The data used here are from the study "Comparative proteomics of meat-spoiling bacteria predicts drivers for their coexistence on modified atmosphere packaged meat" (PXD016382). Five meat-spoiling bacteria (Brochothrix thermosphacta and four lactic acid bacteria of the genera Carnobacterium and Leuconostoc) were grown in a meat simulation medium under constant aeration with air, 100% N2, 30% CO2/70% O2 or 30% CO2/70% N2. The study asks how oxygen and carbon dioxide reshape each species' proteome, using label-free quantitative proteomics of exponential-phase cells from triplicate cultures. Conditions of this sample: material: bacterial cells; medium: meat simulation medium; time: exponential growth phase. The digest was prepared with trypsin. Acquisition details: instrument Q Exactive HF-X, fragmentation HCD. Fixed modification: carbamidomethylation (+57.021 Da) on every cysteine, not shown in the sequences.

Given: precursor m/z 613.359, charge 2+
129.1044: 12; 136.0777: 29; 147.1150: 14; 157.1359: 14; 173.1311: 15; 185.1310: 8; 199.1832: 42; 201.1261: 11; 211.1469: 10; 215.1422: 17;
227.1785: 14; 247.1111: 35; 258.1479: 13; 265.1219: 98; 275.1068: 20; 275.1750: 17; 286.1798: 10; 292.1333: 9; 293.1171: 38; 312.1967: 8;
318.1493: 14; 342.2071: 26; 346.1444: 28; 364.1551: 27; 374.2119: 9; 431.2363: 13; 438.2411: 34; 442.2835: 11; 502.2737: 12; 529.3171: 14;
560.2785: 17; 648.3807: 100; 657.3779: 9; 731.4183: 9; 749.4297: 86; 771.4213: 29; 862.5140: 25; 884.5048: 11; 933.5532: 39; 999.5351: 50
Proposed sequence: IIDINQSPIGR
Assignment confidence: 0.99
PTMs: none | Chemical formula: C53H92N16O17 | Share of listed intensity explained: 21% | Protein match: UvrABC system protein A (uvrA, A0A2X0SCH9) | Organism: Brochothrix thermosphacta | Measured neutral mass: 1224.703 Da | Order not fixed by the main ion series: P8-R11
Annotated peaks: 199.1832 -> a2; 227.1785 -> b2; 342.2071 -> b3; 442.2835 -> y4; 529.3171 -> y5; 657.3779 -> y6; 771.4213 -> y7; 884.5048 -> y8; 999.5351 -> y9
Looks chimeric with: EYAITPLYQK (2+), giving 147.1150 -> y1; 275.1750 -> y2; 293.1171 -> b2; 364.1551 -> b3; 438.2411 -> y3; 648.3807 -> y5; 749.4297 -> y6; 862.5140 -> y7; 933.5532 -> y8